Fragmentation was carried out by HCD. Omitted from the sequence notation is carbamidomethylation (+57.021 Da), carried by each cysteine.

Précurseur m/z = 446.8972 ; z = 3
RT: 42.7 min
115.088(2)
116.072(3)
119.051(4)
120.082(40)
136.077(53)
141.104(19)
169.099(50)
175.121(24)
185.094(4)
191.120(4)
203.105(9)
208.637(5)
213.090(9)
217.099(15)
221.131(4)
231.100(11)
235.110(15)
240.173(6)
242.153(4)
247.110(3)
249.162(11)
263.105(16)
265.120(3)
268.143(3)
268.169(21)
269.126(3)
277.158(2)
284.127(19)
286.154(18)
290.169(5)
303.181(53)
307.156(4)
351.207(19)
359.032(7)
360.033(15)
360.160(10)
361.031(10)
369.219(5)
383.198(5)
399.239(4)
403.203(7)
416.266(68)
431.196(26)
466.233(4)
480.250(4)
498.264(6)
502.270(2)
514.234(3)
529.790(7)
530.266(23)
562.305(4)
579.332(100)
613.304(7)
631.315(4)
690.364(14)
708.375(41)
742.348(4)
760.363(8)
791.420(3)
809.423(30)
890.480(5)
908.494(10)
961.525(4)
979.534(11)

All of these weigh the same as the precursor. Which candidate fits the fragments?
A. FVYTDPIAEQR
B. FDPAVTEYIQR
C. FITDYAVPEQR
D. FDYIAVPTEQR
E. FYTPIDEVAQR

B, FDPAVTEYIQR. Matching the b and y ions to the spectrum gives 2 for A, 16 for B, 2 for C, 3 for D and 2 for E.

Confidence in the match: 99%
Fragment ions: 120.08 Imm-F, 136.08 Imm-Y, 141.10 internal PA-CO, 169.10 internal PA, 175.12 y1, 185.09 internal DP-CO, 203.11 internal TE-CO, 208.64 y3++, 213.09 internal DP, 231.10 internal TE, 235.11 a2, 242.15 internal IQ, 249.16 internal YI-CO, 263.11 b2, 268.17 internal PAV, 277.16 internal YI, 284.13 internal DPA, 286.15 y2-NH3, 290.17 y4++, 303.18 y2, 360.16 b3, 369.22 internal PAVT, 383.20 internal DPAV, 399.24 y3-NH3, 403.20 a4, 416.27 y3, 431.20 b4, 498.26 internal PAVTE, 502.27 a5, 529.79 y9-H2O++, 530.27 b5, 562.31 y4-NH3, 579.33 y4, 613.30 b6-H2O, 631.32 b6, 690.36 y5-H2O, 708.38 y5, 742.35 b7-H2O, 760.36 b7, 791.42 y6-H2O, 809.42 y6, 890.48 y7-H2O, 908.49 y7, 961.53 y8-H2O, 979.53 y8